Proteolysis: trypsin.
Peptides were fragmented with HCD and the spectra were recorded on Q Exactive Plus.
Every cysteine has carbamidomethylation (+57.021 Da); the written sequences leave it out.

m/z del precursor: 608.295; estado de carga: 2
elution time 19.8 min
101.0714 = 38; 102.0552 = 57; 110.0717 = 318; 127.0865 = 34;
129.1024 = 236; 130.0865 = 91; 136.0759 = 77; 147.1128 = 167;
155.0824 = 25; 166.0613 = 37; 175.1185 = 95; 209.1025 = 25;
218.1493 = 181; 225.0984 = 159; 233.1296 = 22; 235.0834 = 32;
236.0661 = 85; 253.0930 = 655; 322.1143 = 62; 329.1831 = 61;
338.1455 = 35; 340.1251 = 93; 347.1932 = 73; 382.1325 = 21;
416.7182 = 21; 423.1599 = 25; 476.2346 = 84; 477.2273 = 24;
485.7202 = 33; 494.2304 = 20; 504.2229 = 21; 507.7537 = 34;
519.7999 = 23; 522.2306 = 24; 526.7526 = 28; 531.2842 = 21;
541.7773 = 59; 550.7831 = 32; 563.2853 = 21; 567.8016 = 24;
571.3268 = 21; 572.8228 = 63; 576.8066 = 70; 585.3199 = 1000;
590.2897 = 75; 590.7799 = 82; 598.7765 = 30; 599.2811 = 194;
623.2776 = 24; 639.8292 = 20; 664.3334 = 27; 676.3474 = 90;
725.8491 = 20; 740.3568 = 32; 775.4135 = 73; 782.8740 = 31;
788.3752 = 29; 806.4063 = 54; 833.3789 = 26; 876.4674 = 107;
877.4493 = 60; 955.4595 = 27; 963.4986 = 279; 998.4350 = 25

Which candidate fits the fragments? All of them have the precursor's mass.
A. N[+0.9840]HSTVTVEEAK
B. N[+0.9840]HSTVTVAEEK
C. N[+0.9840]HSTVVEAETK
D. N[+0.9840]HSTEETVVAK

Answer A: N[+0.9840]HSTVTVEEAK.

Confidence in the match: 0.99
Marked peaks:
102.0552	immonium E
110.0717	immonium H
129.1024	y1-H2O
130.0865	y1-NH3
147.1128	y1
218.1493	y2
225.0984	a2
235.0834	b2-H2O
236.0661	b2-NH3
253.0930	b2
322.1143	b3-H2O
329.1831	y3-H2O
340.1251	b3
347.1932	y3
423.1599	b4-H2O
476.2346	y4
522.2306	b5-H2O
541.7773	y10-H2O++
550.7831	y10++
623.2776	b6-H2O
676.3474	y6
740.3568	b7
775.4135	y7
876.4674	y8
963.4986	y9
998.4350	b9